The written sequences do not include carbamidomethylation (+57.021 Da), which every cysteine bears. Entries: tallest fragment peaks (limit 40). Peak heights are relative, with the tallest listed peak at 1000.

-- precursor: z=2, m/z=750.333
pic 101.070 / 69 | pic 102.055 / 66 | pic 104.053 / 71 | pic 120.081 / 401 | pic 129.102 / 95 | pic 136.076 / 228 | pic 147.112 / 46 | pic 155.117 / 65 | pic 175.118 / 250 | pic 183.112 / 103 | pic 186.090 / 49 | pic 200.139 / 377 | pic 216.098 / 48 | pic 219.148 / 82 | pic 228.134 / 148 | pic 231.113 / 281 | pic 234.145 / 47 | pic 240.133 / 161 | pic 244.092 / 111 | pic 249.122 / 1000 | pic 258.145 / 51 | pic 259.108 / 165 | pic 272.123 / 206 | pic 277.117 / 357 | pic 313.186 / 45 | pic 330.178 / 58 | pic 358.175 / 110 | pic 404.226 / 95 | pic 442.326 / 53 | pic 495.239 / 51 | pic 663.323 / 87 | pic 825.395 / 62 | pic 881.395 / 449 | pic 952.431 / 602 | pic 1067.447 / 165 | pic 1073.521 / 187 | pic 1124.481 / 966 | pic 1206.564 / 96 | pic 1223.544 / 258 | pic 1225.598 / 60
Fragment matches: 175.118 = y1 +R | 404.226 = y3 +TQ | 663.323 = y5 +QM | 881.395 = y7 +MS | 952.431 = y8 +A | 1067.447 = y9 +D | 1124.481 = y10 +G | 1223.544 = y11 +V | 277.117 = b2 +EF | 259.108 = b2-H2O | 358.175 = b3-H2O | 102.055 = a1 | 249.122 = a2 | 216.098 = SQ internal | 244.092 = GDA internal | 272.123 = VGD internal | 101.070 = immonium Q | 104.053 = immonium M | 120.081 = immonium F
Proposed sequence: EFVGDAMSQMTQR
Probability correct: 0.99
PTMs: none
Molecular formula: C61H98N18O22S2
Calculated mass: 1498.6544 Da
Cleavages seen: 8 of 12
Source protein: Elongation factor G (fusA, A0AA87NUB7)
Position in protein: 617-629
Measured neutral mass: 1498.651 Da

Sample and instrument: Sample details: material: cell pellet. Protease: trypsin. The instrument was Q Exactive.